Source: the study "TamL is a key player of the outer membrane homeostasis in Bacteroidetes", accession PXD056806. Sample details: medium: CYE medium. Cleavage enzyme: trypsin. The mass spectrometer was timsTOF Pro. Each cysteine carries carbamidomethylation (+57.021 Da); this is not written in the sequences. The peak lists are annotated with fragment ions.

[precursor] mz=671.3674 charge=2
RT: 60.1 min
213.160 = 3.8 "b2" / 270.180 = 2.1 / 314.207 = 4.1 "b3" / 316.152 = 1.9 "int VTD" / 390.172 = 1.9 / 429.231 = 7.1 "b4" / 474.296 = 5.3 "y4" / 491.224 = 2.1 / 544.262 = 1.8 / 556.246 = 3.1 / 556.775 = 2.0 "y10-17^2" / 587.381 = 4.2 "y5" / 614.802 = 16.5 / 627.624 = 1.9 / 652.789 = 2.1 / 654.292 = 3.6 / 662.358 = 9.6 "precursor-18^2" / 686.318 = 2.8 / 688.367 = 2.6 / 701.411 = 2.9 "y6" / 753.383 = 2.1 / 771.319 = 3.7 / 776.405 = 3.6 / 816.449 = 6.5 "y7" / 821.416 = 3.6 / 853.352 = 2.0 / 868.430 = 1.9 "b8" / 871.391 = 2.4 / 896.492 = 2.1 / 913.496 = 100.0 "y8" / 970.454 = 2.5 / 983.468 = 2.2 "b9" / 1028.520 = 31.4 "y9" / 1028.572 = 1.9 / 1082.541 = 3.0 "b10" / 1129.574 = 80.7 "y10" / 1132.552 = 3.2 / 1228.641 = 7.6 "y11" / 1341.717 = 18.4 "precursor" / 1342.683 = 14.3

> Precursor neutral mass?
1340.720 Da, from (m/z − 1.00728) × 2.

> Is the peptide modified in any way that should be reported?
No, none to report.

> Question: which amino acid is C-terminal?
The residue is lysine (K).

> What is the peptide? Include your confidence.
{"LVTDPDNIDVLK": "confident"}

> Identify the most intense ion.
The annotation at m/z 913.496 is y8, which stands for the last 8 residues (PDNIDVLK), charge 1+.